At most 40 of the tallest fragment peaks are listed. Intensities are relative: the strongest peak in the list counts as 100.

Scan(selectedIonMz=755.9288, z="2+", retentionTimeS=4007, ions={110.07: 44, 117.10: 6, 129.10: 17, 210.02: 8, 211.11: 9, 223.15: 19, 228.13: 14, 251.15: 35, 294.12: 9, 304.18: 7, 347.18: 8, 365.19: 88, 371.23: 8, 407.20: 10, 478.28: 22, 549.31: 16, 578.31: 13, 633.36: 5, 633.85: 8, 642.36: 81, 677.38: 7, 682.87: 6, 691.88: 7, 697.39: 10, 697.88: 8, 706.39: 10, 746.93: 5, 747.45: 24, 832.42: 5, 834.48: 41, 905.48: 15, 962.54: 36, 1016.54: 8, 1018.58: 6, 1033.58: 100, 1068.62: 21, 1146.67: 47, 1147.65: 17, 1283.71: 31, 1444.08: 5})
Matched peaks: y9 1033.58, b3 365.19, y11(2+) 642.36, y10 1146.67, imm H 110.07, y7 834.48, y8 962.54, HL internal 251.15, y11 1283.71, y6 747.45, b4 478.28, HL-CO internal 223.15, y1-H2O 129.10, b5 549.31, b2 228.13, y12(2+) 706.39, y12-H2O(2+) 697.39, b2-NH3 211.11, y12-NH3(2+) 697.88, b3-H2O 347.18, y9-NH3 1016.54, y11-NH3(2+) 633.85, b6 677.38, b12(2+) 682.87, y11-H2O(2+) 633.36, prec-H2O(2+) 746.93
Rank 1: VQHLAQSPFSLRK
Confidence: 99%
Modifications: none
Molecular formula: C68H111N21O18
Theoretical neutral mass: 1509.8416 Da
Precursor mass error: +1.0 ppm
Bonds covered: 8 of 12
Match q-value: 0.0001

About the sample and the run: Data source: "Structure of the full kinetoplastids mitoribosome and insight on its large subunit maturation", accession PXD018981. The study's record names Leishmania tarentolae and Trypanosoma cruzi cruzi. Proteolysis: trypsin. Spectrometer: Q Exactive.